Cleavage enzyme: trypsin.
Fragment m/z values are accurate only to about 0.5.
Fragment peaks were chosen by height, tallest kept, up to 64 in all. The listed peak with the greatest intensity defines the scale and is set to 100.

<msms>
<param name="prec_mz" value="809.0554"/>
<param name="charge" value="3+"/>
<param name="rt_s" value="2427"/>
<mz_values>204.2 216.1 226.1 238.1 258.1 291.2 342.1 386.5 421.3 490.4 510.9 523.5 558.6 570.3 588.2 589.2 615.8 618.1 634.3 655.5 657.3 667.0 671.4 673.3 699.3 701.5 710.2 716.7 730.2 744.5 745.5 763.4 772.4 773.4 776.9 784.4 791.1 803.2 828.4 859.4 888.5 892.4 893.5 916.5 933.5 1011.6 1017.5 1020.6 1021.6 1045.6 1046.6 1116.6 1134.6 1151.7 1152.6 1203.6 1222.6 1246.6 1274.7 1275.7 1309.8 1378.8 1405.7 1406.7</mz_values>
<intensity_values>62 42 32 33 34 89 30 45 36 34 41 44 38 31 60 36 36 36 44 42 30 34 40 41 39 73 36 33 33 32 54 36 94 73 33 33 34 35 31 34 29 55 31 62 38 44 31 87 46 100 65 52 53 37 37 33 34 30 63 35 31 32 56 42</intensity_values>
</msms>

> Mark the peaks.
204.2 (y(2) +GK) | 291.2 (y(3) +S) | 634.3 (y(6) +TEL) | 763.4 (y(7) +E) | 892.4 (y(8) +E) | 1020.6 (y(9) +K) | 1151.7 (y(10) +M) | 1222.6 (y(11) +A) | 1309.8 (y(12) +S) | 655.5 (y(12)++) | 258.1 (b(2) +RT) | 588.2 (b(5) +ENS) | 772.4 (b(7) +LA) | 859.4 (b(8) +S) | 916.5 (b(9) +G) | 1045.6 (b(10) +E) | 523.5 (b(10)++) | 1116.6 (b(11) +A) | 1203.6 (b(12) +S) | 1274.7 (b(13) +A) | 1405.7 (b(14) +M) | 1011.6 (b(19)++) | 342.1 (b(6)-H2O++) | 888.5 (a(9)) | 803.2 (precursor-H2O+++) | 893.5 (y(8) iso1) | 1021.6 (y(9) iso1) | 1046.6 (b(10) iso1) | 1275.7 (b(13) iso1) | 1406.7 (b(14) iso1)

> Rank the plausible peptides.
- RTENSLASGEASAMKEETELSGK 99%

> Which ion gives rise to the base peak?
For m/z 1045.6, the assignment is b(10): the first 10 residues (RTENSLASGE), charge 1+.